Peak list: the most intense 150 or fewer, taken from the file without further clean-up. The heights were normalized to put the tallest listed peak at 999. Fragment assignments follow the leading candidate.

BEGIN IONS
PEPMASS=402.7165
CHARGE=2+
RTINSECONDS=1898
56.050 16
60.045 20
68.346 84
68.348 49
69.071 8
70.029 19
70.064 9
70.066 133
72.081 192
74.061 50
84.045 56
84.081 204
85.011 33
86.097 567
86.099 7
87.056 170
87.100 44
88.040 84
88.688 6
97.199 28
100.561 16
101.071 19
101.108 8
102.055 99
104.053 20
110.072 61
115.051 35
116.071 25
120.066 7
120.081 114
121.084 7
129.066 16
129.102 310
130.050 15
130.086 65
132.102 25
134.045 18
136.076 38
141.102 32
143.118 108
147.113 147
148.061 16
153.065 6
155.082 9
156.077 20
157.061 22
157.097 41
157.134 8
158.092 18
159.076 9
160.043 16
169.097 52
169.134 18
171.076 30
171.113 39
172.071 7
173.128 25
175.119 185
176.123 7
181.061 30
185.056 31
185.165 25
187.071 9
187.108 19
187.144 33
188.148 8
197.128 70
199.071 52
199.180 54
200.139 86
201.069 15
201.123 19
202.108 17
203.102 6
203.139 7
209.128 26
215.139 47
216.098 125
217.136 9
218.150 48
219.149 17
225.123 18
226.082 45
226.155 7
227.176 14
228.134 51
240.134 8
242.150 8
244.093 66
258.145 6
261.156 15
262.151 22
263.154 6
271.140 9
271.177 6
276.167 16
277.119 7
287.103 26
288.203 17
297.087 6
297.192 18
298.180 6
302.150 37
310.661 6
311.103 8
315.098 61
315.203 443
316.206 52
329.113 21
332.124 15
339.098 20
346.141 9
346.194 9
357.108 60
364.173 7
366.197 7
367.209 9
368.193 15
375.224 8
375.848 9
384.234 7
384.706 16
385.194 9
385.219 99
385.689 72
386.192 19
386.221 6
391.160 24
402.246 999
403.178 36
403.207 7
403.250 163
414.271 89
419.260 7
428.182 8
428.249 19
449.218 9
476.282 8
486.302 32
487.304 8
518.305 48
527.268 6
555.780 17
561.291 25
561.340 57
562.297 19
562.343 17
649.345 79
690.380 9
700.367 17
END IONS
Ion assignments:
| m/z | ion |
|---|---|
| 147.113 | y1+ +K |
| 218.150 | y2+ +A |
| 315.203 | y3+ +P |
| 414.271 | y4+ +V |
| 561.340 | y5+ +F |
| 690.380 | y6+ +E |
| 244.093 | b2+ +NE |
| 391.160 | b3+ +F |
| 129.102 | y1-H2O+ |
| 130.086 | y1-NH3+ |
| 200.139 | y2-H2O+ |
| 201.123 | y2-NH3+ |
| 297.192 | y3-H2O+ |
| 298.180 | y3-NH3+ |
| 226.082 | b2-H2O+ |
| 87.056 | a1+ |
| 216.098 | a2+ |
| 70.066 | imm(P) |
| 72.081 | imm(V) |
| 84.045 | imm(E-H2O) |
| 84.081 | imm(K-NH3) |
| 101.108 | imm(K) |
| 102.055 | imm(E) |
| 120.081 | imm(F) |
| 121.084 | imm(F) isotope |
| 316.206 | y3+ isotope |
| 562.343 | y5+ isotope |
Peptide: NEFVPAK
Assignment confidence: almost certain, 98%
Chemical formula: C37H57N9O11
Monoisotopic mass: 803.4178 Da
Intensity explained: 36%
Cleavages seen: 6 of 6
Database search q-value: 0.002
Protein match: Aldehyde dehydrogenase domain-containing protein (alh-1, Q20780)
Location: 36-42
Protein's organism: Caenorhabditis elegans
Observed mass: 803.418 Da
Stretches of unproven order: none

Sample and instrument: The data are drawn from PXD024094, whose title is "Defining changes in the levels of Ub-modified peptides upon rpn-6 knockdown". The sample was taken from Caenorhabditis elegans. Experimental condition: material: whole worms; genotype: wild type; time: day 5 of adulthood; extract: diGly (K-ε-GG) peptide enrichment; treatment: vector RNAi (control). Enzyme: trypsin. For these measurements the instrument was Q Exactive HF and fragmentation was done by HCD.